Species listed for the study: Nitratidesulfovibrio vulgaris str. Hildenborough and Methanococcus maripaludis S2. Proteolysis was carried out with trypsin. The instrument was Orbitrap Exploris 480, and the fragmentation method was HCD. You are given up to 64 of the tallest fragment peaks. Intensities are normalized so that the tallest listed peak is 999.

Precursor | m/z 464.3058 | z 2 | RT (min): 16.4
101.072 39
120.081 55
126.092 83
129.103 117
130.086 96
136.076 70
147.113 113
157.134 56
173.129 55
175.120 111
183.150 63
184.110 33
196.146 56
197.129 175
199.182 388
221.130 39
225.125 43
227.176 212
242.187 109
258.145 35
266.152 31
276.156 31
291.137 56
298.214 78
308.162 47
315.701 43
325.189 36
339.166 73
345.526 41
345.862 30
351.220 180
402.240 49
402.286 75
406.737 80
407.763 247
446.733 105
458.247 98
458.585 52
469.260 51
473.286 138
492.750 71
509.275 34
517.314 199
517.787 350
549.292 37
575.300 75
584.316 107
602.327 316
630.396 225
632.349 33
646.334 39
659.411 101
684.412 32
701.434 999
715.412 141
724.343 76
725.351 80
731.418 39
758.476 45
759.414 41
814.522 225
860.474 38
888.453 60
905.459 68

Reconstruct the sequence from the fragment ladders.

Precursor neutral mass is 926.597 Da (m/z 464.3058, charge state 2+).

Reading from the C-terminal end, the y series starts at water plus a proton (19.018):
y1 175.120: +156.102 = R
y3 402.286: +227.166 = a gap consistent with K + V
y4 517.314: +115.028 = D
y5 630.396: +113.082 = L/I
y6 701.434: +71.038 = A
y7 814.522: +113.088 = L/I
From the last y ion to the whole peptide (MH+): 113.08 = L/I

Take a proton (1.007) as the start and read the b series from the N-terminus:
b2 227.176: +226.169 = a gap consistent with L/I + L/I
b3 298.214: +71.038 = A

So far the sequence reads LLALD[gap 227.166]R, with masses in place of the unread parts. Any L could be I.

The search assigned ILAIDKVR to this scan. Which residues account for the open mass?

227.166 = KV (calculated 227.163)
Peptide mass: 926.591 Da (calculated).

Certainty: 0.99
Peak identities:
175.120,y(1)+
402.286,y(3)+
517.314,y(4)+
630.396,y(5)+
315.701,y(5)++
701.434,y(6)+
351.220,y(6)++
814.522,y(7)+
407.763,y(7)++
227.176,b(2)+
298.214,b(3)+
684.412,y(6)-NH3+
199.182,a(2)+
Probably mixed in: NPIEANLR [z=2] - b(3)+ 325.189, y(4)+ 473.286, y(5)+ 602.327, y(6)+ 715.412